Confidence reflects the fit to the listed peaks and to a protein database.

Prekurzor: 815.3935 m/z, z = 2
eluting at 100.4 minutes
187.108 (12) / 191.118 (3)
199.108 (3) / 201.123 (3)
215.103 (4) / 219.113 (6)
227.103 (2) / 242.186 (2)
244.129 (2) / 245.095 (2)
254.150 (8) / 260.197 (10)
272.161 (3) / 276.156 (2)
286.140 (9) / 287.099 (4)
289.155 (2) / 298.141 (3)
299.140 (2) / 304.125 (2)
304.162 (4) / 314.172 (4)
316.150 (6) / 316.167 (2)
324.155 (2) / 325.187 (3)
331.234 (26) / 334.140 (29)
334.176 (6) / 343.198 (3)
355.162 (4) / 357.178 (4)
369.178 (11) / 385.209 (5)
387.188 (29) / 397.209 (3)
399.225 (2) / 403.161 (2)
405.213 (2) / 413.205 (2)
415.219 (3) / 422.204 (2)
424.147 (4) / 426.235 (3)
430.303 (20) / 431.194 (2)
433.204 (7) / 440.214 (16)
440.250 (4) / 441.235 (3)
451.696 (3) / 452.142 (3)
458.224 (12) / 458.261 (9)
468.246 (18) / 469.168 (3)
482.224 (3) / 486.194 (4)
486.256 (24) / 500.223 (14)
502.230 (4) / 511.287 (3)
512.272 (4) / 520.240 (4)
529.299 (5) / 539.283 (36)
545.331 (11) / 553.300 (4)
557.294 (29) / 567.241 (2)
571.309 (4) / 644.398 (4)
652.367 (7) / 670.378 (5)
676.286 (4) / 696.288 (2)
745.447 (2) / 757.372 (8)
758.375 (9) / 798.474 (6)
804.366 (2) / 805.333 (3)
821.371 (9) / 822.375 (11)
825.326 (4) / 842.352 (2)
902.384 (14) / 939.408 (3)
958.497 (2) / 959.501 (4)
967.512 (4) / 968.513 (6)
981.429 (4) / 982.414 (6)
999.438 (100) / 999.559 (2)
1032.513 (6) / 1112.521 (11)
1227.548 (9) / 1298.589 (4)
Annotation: y2 (276.16); y7 (821.37); b3 (287.10); b5 (486.19); y7-CH4SO (757.37); y9-CH4SO (967.51); b5-NH3 (469.17)
Rank 1: DGNQALPIPM[+15.9949]SVDEK [probable]
Share of listed intensity explained: 5%
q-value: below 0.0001
Protein: 2-isopropylmalate synthase (leuA-2, Q8KAP9)
Protein positions: 40-54
Organism: Chlorobaculum tepidum
Measured neutral mass: 1628.772 Da
Probable co-eluting peptide: SVFADIPPEQDEER [z=2] - b2 (187.11); y2 (304.16); b3 (334.18); b4 (405.21); y3 (433.20); b5 (520.24); y5 (676.29); y6 (805.33); y7 (902.38); y8 (999.44); y9 (1112.52); y10 (1227.55); y11 (1298.59)

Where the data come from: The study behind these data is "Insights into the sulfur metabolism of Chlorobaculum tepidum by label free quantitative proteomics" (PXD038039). The material is from Chlorobaculum tepidum TLS. Sample details: material: whole cell lysate; time: 20 hours post incubation. Proteins were cut into peptides with trypsin. The technique used to fragment the peptides was HCD.